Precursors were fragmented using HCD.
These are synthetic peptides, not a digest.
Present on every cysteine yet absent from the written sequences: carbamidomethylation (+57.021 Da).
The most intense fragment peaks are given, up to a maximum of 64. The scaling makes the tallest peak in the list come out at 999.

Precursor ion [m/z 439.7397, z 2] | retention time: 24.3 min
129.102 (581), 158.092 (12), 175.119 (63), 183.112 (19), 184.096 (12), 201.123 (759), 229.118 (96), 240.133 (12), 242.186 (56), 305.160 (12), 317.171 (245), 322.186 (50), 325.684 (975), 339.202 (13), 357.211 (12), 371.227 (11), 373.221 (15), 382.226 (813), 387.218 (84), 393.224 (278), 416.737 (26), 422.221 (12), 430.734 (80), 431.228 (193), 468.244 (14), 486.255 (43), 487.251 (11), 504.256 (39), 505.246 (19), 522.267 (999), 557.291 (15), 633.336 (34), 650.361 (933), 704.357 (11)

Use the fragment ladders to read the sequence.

Precursor m/z 439.7397, charge 2+, neutral mass 877.465 Da.

y ladder, read from the C-terminal end, beginning with water plus a proton (19.018):
y1 175.119: +156.101 = R
y2 322.186: +147.067 = F
y3 393.224: +71.038 = A
y4 522.267: +129.043 = E
y5 650.361: +128.094 = K
Intact peptide (MH+) less the final y ion: 228.11 = a gap that fits D + L/I, or E + V, or M + P (order open)

b-ion ladder, read starting at the N-terminus, from a single proton (1.007):
b2 229.118: +228.111 = a gap that fits D + L/I, or E + V, or M + P (order open)
b3 357.211: +128.093 = K
b4 486.255: +129.044 = E
b5 557.291: +71.036 = A
b6 704.357: +147.066 = F
Between the last b ion and the whole peptide (MH+ - H2O): 156.10 = R

So far the sequence reads <228.111>KEAFR, with masses in place of the unread parts.

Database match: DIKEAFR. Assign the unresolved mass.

Gap 228.111 -> DI (228.111)
Calculated mass 877.466 Da; observed 877.465 Da.

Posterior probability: 0.99
Fragment assignments: 158.092 y1-NH3, 175.119 y1, 201.123 a2, 229.118 b2, 242.186 internal IK, 305.160 y2-NH3, 317.171 y5-NH3^2, 322.186 y2, 325.684 y5^2, 339.202 b3-H2O, 357.211 b3, 371.227 internal IKE, 373.221 y6-H2O^2, 382.226 y6^2, 393.224 y3, 430.734 p-H2O^2, 431.228 p-NH3^2, 468.244 b4-H2O, 486.255 b4, 504.256 y4-H2O, 522.267 y4, 557.291 b5, 633.336 y5-NH3, 650.361 y5, 704.357 b6